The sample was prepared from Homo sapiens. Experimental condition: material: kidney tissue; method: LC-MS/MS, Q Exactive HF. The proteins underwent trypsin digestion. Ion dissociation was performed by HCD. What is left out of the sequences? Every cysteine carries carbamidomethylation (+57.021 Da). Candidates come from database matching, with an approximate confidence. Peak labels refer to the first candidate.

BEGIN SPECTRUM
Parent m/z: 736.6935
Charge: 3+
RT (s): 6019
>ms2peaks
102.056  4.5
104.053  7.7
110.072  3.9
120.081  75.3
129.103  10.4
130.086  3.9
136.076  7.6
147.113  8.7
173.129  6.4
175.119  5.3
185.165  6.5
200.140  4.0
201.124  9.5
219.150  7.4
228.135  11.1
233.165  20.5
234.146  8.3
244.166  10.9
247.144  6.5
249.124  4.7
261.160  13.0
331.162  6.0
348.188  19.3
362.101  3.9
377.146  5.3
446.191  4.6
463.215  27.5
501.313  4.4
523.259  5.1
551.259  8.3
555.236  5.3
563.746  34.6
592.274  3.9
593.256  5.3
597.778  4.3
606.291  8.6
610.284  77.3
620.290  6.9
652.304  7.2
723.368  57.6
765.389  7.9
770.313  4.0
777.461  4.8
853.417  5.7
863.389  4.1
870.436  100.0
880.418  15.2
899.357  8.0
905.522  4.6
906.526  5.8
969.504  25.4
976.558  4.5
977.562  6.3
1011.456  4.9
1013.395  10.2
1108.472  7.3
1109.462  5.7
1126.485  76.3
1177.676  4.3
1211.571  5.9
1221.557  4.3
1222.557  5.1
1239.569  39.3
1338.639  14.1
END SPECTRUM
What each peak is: {"immonium E": 102.06, "immonium M": 104.05, "immonium H": 110.07, "immonium F": 120.08, "y1-H2O": 129.10, "y1-NH3": 130.09, "y1": 147.11, "a2": 200.14, "int(VF-CO)": 219.15, "b2": 228.14, "int(FL-CO)": 233.17, "y2": 234.15, "int(VF)": 247.14, "int(FL)": 261.16, "y3-NH3": 331.16, "y3": 348.19, "int(DMD)": 362.10, "int(FDN)": 377.15, "y4-NH3": 446.19, "y4": 463.22, "int(FLFD)": 523.26, "b5": 551.26, "b10-NH3^2": 555.24, "b10^2": 563.75, "y5-H2O": 592.27, "y5-NH3": 593.26, "y5": 610.28, "b11^2": 620.29, "b6": 652.30, "y6": 723.37, "b7": 765.39, "y7-NH3": 853.42, "b8-NH3": 863.39, "y7": 870.44, "b8": 880.42, "y8": 969.50, "b9": 1011.46, "b10-H2O": 1108.47, "b10-NH3": 1109.46, "b10": 1126.49, "a11": 1211.57, "b11-H2O": 1221.56, "b11-H2O+i": 1222.56, "b11": 1239.57, "b12": 1338.64}
Rank 1: LNEGHTLDMDLVFLFDNSK [near certain]
Modifications: none
Elemental formula: C98H150N24O32S
Calculated mass: 2207.0569 Da
Share of listed intensity explained: 87%
Bonds covered: 15 of 18
From protein: Inhibitor of nuclear factor kappa-B kinase subunit beta (IKBKB, O14920)
Residues: 376-394
Taxon: Homo sapiens